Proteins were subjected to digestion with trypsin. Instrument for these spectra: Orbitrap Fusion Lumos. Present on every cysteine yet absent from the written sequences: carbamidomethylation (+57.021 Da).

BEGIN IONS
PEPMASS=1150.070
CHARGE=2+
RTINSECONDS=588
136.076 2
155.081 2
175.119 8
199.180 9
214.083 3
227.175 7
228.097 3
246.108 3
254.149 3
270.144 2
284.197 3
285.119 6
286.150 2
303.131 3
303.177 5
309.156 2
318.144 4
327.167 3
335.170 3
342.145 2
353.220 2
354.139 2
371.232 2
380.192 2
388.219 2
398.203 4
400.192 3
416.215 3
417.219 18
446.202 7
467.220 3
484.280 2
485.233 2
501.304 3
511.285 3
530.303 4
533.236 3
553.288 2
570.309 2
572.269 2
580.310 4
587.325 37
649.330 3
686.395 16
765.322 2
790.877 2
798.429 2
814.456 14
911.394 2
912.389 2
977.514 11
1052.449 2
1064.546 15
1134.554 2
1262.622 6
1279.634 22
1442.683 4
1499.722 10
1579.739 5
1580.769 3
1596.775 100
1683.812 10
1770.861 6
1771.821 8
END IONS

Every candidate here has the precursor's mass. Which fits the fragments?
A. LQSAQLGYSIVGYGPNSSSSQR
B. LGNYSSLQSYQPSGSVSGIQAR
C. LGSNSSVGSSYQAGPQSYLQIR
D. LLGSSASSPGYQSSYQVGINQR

It is D, LLGSSASSPGYQSSYQVGINQR.

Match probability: 99%
Fragment matches:
  136.08 immonium Y
  155.08 int. PG
  175.12 y1
  199.18 a2
  227.18 b2
  228.10 int. SSA-H2O
  246.11 int. SSA
  284.20 b3
  285.12 int. QSS-H2O
  286.15 y2-NH3
  303.13 int. QSS
  303.18 y2
  318.14 int. PGY
  353.22 b4-H2O
  371.23 b4
  400.19 y3-NH3
  417.22 y3
  446.20 int. PGYQ
  511.29 b6-H2O
  530.30 y4
  533.24 int. PGYQS
  587.33 y5
  686.40 y6
  814.46 y7
  977.51 y8
  1064.55 y9
  1134.55 y10-NH3
  1262.62 y11-NH3
  1279.63 y11
  1442.68 y12
  1499.72 y13
  1579.74 y14-NH3
  1596.78 y14
  1683.81 y15
  1770.86 y16